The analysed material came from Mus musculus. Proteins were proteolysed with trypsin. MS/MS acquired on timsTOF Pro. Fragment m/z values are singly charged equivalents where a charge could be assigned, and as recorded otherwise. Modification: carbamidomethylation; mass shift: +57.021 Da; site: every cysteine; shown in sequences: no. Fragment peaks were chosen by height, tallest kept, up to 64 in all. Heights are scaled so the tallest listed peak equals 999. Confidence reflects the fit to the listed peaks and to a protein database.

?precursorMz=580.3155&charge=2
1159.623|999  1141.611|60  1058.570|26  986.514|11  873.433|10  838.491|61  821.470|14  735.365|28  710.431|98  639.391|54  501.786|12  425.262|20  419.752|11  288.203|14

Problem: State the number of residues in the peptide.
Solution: Its length is 9 residues.

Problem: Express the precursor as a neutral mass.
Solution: The expression (m/z − 1.00728) × 2 evaluates to 1158.616 Da.

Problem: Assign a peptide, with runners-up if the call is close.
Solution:
1) TGYQAK(+86.04)HIR (90%)

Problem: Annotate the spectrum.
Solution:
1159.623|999[prec]  1141.611|60[none]  1058.570|26[y8]  986.514|11[none]  873.433|10[none]  838.491|61[y6]  821.470|14[y6-NH3]  735.365|28[b6]  710.431|98[y5]  639.391|54[y4]  501.786|12[none]  425.262|20[y3]  419.752|11[y6 2+]  288.203|14[y2]

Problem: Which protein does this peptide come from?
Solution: Fatty acid synthase (Fasn, P19096), residues 1915 to 1923.

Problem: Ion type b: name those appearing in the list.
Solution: b6.